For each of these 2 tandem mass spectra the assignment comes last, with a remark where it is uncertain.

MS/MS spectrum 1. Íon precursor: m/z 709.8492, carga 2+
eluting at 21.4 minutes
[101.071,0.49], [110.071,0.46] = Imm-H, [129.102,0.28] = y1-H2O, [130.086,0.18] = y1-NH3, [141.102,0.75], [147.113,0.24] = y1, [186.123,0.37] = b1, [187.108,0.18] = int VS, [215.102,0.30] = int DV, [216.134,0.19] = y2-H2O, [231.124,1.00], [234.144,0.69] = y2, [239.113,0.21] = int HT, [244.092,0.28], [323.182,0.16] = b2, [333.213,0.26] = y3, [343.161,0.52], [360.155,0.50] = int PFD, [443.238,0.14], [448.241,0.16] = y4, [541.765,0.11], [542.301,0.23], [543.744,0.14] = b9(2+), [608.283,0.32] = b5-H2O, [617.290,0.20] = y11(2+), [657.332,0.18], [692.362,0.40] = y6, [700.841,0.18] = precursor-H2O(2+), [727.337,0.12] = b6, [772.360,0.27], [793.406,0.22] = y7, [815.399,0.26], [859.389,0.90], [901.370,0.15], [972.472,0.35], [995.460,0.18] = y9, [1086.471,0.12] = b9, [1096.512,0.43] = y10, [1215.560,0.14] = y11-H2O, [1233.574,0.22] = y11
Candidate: [+57.0215]-KHTSDTPFDVSK (0.80); alternatively K[+57.0215]HTSDTPFDVSK (0.10)

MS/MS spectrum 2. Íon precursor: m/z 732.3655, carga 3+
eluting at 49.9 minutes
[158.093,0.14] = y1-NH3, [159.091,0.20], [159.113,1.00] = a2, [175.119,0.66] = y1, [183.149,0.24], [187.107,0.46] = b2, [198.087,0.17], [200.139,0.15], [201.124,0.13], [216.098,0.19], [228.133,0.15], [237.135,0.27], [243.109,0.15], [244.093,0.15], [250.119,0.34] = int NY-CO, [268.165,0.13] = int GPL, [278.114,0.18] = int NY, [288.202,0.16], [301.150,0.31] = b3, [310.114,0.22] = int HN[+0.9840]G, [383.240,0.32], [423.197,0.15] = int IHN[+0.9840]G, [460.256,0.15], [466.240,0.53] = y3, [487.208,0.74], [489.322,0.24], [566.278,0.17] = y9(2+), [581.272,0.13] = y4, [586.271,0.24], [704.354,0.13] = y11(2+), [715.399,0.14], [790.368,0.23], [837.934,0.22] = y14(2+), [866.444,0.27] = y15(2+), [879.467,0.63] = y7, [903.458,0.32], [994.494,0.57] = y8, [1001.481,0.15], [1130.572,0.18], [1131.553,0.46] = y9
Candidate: SVNYGPLGYIHN[+0.9840]GKIDYQR (0.99)
Monoisotopic mass: 2194.0807 Da
Explained intensity: 59%

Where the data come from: This one is from Escherichia coli. The digesting enzyme was trypsin. Tandem mass spectra were obtained on Q Exactive by means of HCD fragmentation.